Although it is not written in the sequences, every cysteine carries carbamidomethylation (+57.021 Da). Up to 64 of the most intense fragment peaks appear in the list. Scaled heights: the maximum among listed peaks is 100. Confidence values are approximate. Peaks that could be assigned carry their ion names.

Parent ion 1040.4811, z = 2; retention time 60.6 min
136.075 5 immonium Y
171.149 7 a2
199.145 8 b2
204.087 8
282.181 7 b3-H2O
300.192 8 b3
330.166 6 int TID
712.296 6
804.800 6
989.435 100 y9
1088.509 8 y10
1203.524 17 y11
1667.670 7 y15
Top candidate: VVTIDGYEDVPANDENAMK (prob. 0.90)
Calculated monoisotopic mass: 2078.9467 Da | Error: +0.5 ppm | Intensity explained: 90% | Bonds covered: 6 of 18 | Taxon: Solanum lycopersicum | Measured neutral mass: 2078.948 Da

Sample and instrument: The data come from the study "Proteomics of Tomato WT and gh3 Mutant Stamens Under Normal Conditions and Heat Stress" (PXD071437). The origin of the sample is Solanum lycopersicum. Sample conditions: strain: Micro-Tom; material: stamens from 10 mm floral buds. enzyme=trypsin. The data come from Q Exactive.